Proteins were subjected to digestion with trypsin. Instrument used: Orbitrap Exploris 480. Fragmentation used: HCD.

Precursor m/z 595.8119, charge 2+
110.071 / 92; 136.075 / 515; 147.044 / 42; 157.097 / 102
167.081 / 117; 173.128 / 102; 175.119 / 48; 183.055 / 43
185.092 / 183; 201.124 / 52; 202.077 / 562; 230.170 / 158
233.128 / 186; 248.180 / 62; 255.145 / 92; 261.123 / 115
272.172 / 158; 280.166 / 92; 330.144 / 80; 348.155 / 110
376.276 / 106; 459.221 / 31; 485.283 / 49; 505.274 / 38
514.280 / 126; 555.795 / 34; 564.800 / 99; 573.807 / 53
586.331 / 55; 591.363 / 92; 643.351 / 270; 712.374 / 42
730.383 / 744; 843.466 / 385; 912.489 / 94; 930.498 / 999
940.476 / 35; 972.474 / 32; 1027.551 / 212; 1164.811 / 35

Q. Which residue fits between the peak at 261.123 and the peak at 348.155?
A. The observed gap, 87.032, agrees with the residue mass of serine (S), 87.032.

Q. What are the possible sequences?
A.
- YPSLSGTNVPR - very high, 99%

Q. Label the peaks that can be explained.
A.
| m/z | ion |
|---|---|
| 175.119 | y(1) +R |
| 272.172 | y(2) +P |
| 485.283 | y(4) +NV |
| 586.331 | y(5) +T |
| 643.351 | y(6) +G |
| 730.383 | y(7) +S |
| 843.466 | y(8) +L |
| 930.498 | y(9) +S |
| 1027.551 | y(10) +P |
| 514.280 | y(10)++ |
| 261.123 | b(2) +YP |
| 348.155 | b(3) +S |
| 255.145 | y(2)-NH3 |
| 712.374 | y(7)-H2O |
| 912.489 | y(9)-H2O |
| 505.274 | y(10)-H2O++ |
| 330.144 | b(3)-H2O |
| 233.128 | a(2) |
| 157.097 | internal PS-CO |
| 167.081 | internal PS-H2O |
| 173.128 | internal SL-CO |
| 185.092 | internal PS |
| 201.124 | internal SL |
| 136.075 | Imm-Y |

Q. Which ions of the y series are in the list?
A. y1, y2, y4, y5, y6, y7, y8, y9 and y10.

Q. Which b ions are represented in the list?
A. b2 and b3.

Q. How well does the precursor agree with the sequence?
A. Calculated m/z: 595.8118; error: +0.1 ppm.